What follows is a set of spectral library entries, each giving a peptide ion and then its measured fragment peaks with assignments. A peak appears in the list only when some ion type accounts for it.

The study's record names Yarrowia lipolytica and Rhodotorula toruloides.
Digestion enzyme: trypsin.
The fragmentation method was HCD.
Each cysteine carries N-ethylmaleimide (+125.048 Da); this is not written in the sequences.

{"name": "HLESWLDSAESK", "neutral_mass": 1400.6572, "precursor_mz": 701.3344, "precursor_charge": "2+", "mz_values": [110.070, 129.101, 223.154, 234.144, 251.149, 362.179, 521.256, 619.271, 636.279, 692.328, 749.370, 881.414, 1022.479, 1133.514, 1151.514, 1168.528, 1264.598], "intensity_values": [75, 14, 59, 36, 68, 13, 22, 43, 20, 21, 15, 17, 28, 21, 100, 33, 36], "annotation": ["imm H", "y1-H2O+", "a2+", "y2+", "b2+", "b3-H2O+", "y5+", "b11-H2O++", "y6+", "prec-H2O++", "y7+", "b7+", "y9+", "y10-H2O+", "y10+", "b10+", "y11+"]}
Confidence: very strong